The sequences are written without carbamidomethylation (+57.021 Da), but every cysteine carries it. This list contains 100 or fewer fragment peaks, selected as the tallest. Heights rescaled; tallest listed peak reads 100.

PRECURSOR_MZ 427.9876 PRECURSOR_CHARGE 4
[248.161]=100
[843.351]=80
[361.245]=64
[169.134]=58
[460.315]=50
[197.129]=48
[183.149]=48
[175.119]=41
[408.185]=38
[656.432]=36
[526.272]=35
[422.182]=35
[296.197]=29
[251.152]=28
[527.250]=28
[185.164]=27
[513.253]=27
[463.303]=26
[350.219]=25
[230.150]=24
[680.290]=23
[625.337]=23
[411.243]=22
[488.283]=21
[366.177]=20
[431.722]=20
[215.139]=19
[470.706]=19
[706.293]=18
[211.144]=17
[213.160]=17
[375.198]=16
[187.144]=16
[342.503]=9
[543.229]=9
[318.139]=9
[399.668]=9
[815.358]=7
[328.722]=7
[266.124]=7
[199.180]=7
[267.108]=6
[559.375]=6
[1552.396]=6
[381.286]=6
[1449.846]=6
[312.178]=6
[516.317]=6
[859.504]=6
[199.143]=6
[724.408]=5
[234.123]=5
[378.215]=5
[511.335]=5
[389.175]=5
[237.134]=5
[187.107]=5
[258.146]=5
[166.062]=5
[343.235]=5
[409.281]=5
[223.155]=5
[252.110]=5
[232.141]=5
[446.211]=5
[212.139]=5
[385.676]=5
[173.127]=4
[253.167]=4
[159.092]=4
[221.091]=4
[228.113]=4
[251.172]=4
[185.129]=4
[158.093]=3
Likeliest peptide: YGAHNYHPLPVVLTK, 0.90
Mods: none | Monoisotopic mass: 1707.9097 Da | Precursor error: +6.8 ppm | Matched intensity: 40% | Bond coverage: 10 of 14 | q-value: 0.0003 | Order not fixed by the main ion series: Y1-G2, A3-N5, T14-K15
Marked peaks:
- y2, 248.161
- b7, 843.351
- y3, 361.245
- y4, 460.315
- y6, 656.432
- b7²⁺, 422.182
- int. PVV, 296.197
- b9²⁺, 527.250
- y2-H2O, 230.150
- b8²⁺, 470.706
- b6, 706.293
- b5, 543.229
- a7, 815.358
- y6²⁺, 328.722
- int. GAH, 266.124
- y5, 559.375
- y3-H2O, 343.235
- int. LPVV, 409.281
- b2, 221.091

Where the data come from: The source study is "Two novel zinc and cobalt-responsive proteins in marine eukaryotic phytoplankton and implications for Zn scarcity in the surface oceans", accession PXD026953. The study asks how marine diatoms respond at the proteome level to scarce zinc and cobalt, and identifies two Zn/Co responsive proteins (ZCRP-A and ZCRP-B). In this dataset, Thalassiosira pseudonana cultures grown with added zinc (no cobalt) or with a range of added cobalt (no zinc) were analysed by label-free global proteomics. Sample details: organism: Thalassiosira pseudonana; strain: CCMP1335; material: whole cells; treatment: cobalt added (no zinc); time: log phase; medium: EDTA-buffered trace metal seawater medium. Proteolysis: trypsin. Note that the instrument was Q Exactive.